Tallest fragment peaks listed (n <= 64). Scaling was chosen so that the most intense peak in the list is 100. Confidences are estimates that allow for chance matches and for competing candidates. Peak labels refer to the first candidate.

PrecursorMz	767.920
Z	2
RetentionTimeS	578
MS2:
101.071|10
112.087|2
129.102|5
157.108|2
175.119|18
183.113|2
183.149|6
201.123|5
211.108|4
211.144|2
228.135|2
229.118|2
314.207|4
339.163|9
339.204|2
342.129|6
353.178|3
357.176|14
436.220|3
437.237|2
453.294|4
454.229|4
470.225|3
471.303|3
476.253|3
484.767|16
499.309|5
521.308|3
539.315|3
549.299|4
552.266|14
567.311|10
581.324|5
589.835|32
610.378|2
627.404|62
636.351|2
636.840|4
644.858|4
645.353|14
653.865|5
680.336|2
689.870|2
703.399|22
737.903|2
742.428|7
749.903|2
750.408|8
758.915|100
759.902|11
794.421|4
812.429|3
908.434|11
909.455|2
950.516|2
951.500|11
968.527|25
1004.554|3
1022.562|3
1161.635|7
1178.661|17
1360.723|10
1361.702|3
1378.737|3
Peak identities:
ion	m/z
y1+	175.119
y4+	499.309
y5+	627.404
y6+	742.428
y8+	968.527
y8++	484.767
y10+	1178.661
y10++	589.835
y11++	653.865
y12++	703.399
b2+	229.118
b3+	357.176
b4+	454.229
b5+	567.311
b8+	908.434
b12+	1360.723
y1-H2O+	157.108
y5-NH3+	610.378
y8-H2O+	950.516
y8-NH3+	951.500
y8-NH3++	476.253
y10-NH3+	1161.635
y10-NH3++	581.324
y11-H2O++	644.858
y11-NH3++	645.353
b2-H2O+	211.108
b3-H2O+	339.163
b4-H2O+	436.220
b5-H2O+	549.299
a2+	201.123
a5+	539.315
prec-H2O++	758.915
int(PI-CO)	183.149
int(PI)	211.144
int(VQ)	228.135
int(QPI)	339.204
int(PED)	342.129
int(PIPE)	437.237
int(KPAR)	453.294
int(PEDK)	470.225
int(PIPED)	552.266
Imm-Q	101.071
Imm-R-NH3	112.087
ID: EVQPIPEDKPARR 99%
PTMs: none; Protein: RNA helicase (Amuc_0452, B2UNH8); Precursor neutral mass: 1533.825 Da

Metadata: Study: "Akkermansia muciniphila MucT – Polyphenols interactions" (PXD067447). The sample was sourced from Akkermansia muciniphila ATCC BAA-835. Proteins were subjected to digestion with trypsin. Tandem mass spectra were obtained on Orbitrap Exploris 480 by means of HCD fragmentation.